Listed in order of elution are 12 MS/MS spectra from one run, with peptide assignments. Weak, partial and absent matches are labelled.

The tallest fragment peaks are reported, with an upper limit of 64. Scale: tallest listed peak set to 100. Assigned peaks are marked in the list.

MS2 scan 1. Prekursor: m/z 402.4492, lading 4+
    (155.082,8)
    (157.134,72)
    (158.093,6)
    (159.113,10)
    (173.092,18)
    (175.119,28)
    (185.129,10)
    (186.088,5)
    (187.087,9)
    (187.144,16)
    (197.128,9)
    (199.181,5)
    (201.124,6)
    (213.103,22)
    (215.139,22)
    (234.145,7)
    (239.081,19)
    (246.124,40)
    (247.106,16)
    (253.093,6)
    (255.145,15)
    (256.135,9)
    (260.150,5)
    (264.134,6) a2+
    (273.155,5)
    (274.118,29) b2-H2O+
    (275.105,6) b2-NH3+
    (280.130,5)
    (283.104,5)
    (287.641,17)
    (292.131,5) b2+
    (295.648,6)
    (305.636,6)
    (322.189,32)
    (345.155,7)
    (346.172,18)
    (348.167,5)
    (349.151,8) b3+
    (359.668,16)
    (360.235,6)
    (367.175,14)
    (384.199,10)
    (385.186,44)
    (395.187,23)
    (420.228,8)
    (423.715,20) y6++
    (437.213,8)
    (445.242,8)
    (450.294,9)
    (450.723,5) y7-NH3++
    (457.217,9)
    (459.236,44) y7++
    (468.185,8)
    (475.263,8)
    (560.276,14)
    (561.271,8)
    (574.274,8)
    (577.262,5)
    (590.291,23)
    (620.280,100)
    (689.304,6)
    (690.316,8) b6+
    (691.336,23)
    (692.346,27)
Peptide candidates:
  QYGQNVASH(cam)DFRK - 0.15
  QYGQNVASHDFRK(cam) - 0.10
The site of the modification is ambiguous.

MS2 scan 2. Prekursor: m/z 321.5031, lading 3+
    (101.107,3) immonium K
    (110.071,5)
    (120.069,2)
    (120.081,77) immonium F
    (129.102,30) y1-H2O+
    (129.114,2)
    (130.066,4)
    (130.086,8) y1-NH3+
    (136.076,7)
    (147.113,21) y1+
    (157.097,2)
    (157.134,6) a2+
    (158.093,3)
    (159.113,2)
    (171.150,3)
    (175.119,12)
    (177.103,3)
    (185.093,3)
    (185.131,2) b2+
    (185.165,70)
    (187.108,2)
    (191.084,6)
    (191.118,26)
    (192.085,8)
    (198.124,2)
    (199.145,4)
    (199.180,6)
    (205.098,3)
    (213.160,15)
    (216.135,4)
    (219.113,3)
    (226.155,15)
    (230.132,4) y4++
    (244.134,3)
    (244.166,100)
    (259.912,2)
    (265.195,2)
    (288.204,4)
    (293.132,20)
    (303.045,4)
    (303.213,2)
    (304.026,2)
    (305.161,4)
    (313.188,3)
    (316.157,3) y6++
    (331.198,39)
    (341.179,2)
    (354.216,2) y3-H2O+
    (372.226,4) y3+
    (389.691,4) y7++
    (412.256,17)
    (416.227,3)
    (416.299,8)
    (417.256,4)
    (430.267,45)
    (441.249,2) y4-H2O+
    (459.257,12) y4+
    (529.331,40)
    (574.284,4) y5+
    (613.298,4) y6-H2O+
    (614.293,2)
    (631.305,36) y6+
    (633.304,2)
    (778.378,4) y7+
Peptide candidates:
  IAFGDSKD(-h2o)K - 0.85
Mods: dehydration on D8
Formula: C43H67N11O14
Theoretical neutral mass: 961.4869 Da
Share of listed intensity explained: 30%
Cleavages seen: 6 of 8
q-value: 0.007
Stretches of unproven order: I1-A2, K7-D8

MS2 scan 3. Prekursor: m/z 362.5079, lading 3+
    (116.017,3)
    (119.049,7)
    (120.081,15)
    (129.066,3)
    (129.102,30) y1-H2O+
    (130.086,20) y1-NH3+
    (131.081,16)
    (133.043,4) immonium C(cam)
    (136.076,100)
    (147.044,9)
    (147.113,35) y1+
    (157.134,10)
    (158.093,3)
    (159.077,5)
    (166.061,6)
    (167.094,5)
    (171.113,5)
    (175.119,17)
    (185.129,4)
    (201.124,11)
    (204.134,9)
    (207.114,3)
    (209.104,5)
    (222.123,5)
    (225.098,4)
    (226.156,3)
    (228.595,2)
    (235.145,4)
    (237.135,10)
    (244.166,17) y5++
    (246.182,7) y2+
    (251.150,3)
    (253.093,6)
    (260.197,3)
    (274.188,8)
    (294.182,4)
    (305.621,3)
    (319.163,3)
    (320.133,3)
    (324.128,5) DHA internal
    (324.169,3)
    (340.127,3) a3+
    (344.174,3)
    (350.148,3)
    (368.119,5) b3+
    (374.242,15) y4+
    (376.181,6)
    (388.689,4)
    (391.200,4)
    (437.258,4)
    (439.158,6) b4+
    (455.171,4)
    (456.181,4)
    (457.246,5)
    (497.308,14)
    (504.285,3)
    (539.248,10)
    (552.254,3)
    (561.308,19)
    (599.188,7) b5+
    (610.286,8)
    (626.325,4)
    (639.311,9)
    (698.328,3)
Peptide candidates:
  N(deam)DHAC(cam)LGAVK - 0.98
Mods: deamidation on N1 and carbamidomethylation on C5
Formula: C44H72N14O16S
Theoretical neutral mass: 1084.4971 Da
Share of listed intensity explained: 27%
Cleavages seen: 6 of 9
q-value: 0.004
Stretches of unproven order: N1-H3, G7-A8

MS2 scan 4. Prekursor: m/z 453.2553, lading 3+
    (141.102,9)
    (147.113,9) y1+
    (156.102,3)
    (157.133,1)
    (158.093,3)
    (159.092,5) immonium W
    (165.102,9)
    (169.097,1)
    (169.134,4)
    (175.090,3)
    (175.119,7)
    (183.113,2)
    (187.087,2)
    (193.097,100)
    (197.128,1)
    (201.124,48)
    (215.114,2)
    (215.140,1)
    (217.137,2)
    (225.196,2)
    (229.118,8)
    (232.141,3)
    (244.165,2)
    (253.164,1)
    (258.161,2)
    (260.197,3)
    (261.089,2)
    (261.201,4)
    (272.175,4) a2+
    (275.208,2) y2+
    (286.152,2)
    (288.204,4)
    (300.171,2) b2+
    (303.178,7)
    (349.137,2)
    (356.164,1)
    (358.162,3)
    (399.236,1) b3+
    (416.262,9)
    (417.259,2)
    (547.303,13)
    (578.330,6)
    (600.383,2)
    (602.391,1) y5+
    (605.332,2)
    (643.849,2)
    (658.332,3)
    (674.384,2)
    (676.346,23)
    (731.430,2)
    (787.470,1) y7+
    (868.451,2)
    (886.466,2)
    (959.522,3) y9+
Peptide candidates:
  LWVGN(deam)GQDIVKK - 0.55

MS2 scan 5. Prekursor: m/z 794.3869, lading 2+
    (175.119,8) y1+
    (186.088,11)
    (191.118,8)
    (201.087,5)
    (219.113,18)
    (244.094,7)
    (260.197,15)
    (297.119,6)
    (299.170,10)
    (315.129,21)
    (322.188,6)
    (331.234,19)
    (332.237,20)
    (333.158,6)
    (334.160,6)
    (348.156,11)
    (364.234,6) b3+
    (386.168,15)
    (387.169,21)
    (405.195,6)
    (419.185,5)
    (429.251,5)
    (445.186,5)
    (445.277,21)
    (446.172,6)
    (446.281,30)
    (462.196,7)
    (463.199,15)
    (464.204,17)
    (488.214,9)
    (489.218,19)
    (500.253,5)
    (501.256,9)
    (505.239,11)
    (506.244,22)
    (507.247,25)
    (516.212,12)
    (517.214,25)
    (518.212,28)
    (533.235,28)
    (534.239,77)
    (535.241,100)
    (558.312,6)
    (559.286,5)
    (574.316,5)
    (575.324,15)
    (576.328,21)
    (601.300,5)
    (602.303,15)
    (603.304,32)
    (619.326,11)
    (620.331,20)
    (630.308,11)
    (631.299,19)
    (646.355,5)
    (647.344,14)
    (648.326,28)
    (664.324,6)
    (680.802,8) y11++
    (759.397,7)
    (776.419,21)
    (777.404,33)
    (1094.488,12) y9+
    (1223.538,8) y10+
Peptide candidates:
  LLHEGEDGWVFER isolated at M+1 - 0.75

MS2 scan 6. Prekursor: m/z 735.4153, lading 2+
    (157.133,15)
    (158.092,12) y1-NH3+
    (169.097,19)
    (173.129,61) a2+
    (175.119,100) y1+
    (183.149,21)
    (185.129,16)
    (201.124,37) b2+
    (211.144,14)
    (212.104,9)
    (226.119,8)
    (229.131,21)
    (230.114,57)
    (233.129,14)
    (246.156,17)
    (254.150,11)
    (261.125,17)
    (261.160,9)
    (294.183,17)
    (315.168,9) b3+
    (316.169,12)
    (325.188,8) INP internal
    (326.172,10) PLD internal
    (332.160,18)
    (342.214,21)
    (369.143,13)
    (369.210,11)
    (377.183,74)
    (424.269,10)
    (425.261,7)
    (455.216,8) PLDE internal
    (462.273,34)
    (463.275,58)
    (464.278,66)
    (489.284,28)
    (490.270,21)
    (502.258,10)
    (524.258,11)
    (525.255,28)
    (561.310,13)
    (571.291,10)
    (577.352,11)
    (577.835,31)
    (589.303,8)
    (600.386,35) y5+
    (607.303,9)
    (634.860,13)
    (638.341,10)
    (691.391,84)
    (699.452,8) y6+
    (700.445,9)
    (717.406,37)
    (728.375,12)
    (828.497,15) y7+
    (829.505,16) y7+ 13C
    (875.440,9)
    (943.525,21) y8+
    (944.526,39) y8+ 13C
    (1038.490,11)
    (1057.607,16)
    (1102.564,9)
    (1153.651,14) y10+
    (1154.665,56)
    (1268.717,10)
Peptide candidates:
  SINPLDEVPSKLR isolated at M+2 - 0.99
Mods: none
Formula: C64H110N18O21
Theoretical neutral mass: 1466.8093 Da
Share of listed intensity explained: 27%
Cleavages seen: 7 of 12
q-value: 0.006
Stretches of unproven order: S1-I2, P4-L5, P9-L12

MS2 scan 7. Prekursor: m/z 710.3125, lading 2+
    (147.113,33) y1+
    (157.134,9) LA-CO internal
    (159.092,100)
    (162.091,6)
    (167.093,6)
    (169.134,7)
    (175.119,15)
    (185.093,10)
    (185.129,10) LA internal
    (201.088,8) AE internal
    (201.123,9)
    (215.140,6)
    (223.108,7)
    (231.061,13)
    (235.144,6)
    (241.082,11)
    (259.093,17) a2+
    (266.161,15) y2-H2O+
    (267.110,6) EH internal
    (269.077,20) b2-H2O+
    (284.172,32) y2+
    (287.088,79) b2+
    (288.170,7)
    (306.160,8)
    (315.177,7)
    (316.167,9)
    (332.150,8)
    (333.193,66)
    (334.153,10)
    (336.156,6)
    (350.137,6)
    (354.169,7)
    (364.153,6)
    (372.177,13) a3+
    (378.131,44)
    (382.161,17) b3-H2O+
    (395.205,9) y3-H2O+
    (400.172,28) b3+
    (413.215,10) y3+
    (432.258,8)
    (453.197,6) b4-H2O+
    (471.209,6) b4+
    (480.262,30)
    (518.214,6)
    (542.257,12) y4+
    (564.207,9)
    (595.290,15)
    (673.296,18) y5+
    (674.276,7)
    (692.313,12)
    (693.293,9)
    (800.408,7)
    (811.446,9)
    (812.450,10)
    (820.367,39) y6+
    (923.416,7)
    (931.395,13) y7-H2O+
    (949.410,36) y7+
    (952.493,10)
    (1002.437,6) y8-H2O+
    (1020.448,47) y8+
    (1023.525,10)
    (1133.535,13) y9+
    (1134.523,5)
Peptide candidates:
  (ac)-EDLAEFMEEHK - 0.75

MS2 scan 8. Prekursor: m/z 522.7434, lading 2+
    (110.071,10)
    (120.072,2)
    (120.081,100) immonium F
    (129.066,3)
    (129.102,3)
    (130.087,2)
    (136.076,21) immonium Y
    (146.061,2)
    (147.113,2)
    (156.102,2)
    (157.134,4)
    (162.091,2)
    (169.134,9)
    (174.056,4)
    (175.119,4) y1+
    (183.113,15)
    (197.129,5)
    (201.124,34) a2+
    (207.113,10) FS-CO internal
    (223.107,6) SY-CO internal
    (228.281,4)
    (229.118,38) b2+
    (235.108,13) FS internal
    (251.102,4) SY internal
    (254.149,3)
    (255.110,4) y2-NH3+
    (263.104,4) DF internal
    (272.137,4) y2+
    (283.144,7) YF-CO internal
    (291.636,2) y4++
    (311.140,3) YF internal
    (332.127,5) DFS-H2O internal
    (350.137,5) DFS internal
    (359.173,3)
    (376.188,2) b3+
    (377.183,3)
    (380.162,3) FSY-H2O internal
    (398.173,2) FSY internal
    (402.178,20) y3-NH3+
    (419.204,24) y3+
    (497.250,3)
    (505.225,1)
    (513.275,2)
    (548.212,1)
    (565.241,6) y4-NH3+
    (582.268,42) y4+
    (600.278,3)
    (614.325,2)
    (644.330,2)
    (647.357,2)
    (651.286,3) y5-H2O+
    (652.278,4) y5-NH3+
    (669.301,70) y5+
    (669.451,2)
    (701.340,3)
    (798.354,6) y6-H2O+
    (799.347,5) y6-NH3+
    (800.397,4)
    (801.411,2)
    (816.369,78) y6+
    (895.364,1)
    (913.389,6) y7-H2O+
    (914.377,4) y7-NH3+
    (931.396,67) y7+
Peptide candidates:
  IDFSYFD(-h2o)R - 0.90
Mods: dehydration on D7
Formula: C50H65N11O14
Theoretical neutral mass: 1043.4712 Da
Share of listed intensity explained: 85%
Cleavages seen: 7 of 7
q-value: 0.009
Stretches of unproven order: none

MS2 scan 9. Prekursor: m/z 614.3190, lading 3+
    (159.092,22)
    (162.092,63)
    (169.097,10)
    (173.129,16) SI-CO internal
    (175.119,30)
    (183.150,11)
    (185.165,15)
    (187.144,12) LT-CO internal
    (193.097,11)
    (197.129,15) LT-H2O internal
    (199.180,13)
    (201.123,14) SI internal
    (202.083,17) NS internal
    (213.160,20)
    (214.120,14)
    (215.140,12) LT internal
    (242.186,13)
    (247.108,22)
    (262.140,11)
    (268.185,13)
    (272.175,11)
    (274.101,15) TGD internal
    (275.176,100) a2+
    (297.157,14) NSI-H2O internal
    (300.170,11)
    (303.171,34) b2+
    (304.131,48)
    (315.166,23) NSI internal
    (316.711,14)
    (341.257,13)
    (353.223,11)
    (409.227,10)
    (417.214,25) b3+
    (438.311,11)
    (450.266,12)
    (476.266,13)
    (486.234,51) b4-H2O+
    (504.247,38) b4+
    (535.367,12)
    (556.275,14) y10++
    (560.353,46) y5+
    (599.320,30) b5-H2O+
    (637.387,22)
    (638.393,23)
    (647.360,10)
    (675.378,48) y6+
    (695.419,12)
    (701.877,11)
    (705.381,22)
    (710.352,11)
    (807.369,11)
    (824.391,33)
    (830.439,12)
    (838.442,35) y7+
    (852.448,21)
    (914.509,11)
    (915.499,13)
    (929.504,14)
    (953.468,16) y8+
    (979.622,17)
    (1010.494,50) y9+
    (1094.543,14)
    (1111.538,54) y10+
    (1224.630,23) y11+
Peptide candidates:
  (+26)-LYNSILTGDYDSAVRK - 0.90
Mods: an acetaldehyde adduct on the N-terminus
Theoretical neutral mass: 1839.9367 Da
Share of listed intensity explained: 50%
Cleavages seen: 10 of 15
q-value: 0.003
Stretches of unproven order: L1-Y2, S12-K16

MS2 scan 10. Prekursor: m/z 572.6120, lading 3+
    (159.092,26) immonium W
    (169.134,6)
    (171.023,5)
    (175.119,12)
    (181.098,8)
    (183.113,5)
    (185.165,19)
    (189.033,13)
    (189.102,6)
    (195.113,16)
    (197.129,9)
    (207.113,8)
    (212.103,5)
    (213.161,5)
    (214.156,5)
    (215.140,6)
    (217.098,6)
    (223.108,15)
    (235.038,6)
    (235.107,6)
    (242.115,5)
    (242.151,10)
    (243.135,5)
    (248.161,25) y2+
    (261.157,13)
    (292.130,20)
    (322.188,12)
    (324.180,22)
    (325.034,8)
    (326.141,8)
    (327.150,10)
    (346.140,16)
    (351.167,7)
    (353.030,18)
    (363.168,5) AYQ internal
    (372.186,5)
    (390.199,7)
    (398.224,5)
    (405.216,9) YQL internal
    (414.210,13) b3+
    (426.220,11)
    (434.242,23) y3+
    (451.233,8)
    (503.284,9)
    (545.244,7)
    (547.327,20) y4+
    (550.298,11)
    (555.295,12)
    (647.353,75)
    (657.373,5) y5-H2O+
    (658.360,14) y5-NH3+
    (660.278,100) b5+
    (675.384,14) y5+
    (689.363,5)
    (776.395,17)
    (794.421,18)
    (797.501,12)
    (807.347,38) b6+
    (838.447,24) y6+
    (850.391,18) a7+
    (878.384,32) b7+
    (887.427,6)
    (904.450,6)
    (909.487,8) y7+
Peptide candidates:
  (ac)-RNTMDFAYQLWTK - 0.85
Mods: acetylation on the N-terminus
Formula: C78H114N20O22S
Theoretical neutral mass: 1714.8137 Da
Share of listed intensity explained: 41%
Cleavages seen: 8 of 12
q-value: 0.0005
Stretches of unproven order: R1-T3, M4-D5, T12-K13

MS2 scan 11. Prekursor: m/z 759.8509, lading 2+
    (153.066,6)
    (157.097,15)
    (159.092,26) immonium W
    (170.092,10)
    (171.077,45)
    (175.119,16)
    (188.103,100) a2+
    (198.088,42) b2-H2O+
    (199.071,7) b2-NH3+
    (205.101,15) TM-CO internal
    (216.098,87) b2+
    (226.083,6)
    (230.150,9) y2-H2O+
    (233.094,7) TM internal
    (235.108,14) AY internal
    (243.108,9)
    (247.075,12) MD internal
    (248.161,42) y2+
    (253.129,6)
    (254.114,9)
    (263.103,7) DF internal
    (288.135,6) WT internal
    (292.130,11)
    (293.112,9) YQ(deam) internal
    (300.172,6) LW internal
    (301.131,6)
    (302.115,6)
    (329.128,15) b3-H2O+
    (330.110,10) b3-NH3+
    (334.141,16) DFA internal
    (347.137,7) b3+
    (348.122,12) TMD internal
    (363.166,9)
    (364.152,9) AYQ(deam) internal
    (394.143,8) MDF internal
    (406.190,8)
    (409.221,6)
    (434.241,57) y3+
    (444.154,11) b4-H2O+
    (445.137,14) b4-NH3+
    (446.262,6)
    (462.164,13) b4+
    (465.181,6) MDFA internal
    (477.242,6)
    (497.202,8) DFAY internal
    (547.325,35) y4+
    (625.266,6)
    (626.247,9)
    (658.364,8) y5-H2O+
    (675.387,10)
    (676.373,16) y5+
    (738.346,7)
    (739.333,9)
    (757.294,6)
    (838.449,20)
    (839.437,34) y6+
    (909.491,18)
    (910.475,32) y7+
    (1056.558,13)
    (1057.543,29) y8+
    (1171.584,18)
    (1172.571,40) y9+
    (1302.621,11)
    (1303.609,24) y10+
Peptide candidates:
  NTMDFAYQ(deam)LWTK - 0.85
Mods: deamidation on Q8
Formula: C70H99N15O21S
Theoretical neutral mass: 1517.6861 Da
Share of listed intensity explained: 72%
Cleavages seen: 9 of 11
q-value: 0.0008
Stretches of unproven order: N1-T2, T11-K12

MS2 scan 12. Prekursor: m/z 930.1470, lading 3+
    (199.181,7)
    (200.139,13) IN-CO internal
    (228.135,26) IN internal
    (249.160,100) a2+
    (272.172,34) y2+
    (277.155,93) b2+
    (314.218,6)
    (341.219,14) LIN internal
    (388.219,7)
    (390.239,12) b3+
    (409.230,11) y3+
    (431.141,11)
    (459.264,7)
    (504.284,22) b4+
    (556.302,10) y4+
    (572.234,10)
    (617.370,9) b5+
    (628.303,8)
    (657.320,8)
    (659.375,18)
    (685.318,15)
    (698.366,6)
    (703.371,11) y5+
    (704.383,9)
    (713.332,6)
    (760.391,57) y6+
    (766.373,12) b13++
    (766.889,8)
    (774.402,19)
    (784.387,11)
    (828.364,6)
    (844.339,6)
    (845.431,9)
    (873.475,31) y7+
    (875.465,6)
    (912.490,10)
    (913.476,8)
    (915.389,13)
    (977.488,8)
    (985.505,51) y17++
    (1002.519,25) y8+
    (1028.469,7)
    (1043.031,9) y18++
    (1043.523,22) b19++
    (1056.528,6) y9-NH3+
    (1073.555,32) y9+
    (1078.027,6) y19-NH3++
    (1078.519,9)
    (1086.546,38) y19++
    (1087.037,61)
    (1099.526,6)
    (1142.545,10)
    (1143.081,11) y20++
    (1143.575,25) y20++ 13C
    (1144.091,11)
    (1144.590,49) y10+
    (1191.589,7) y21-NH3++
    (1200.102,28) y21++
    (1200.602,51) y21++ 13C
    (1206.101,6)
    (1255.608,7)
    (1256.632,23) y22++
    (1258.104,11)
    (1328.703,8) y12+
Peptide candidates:
  YLINISN(deam)NRNQEAIAAEIGFFHPR - 0.95
Mods: deamidation on N7
Formula: C125H190N36O37
Theoretical neutral mass: 2787.4093 Da
Share of listed intensity explained: 71%
Cleavages seen: 17 of 23
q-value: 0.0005
Stretches of unproven order: Y1-L2, N8-E12, P23-R24

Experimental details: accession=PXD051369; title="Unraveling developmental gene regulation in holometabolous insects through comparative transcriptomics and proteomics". In terms of species, the sample is from Bombyx mori. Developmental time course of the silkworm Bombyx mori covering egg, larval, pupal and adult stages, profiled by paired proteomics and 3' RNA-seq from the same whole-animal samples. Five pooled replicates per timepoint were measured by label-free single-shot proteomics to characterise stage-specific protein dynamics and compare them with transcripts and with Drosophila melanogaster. Recorded for this sample: material: whole animal; time: egg, freshly laid (white); stage: egg. Enzyme: trypsin. The measurements used Orbitrap Exploris 480 as the mass spectrometer and HCD for fragmentation.